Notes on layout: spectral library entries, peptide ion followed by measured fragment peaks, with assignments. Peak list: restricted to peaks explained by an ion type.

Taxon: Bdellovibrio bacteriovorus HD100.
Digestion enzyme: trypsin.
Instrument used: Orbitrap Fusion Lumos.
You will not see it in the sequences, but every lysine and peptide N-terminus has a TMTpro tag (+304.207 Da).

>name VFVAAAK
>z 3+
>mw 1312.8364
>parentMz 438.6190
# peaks
120.080,109 = immonium F
261.682,36 = y2²⁺
305.214,114 = intact tag
376.287,89 = a1
404.282,458 = b1
451.319,592 = y1
522.356,533 = y2
551.350,999 = b2
593.392,238 = y3
622.425,55 = a3
650.419,610 = b3
664.429,110 = y4
721.455,260 = b4
$$$$
ID confidence: 99%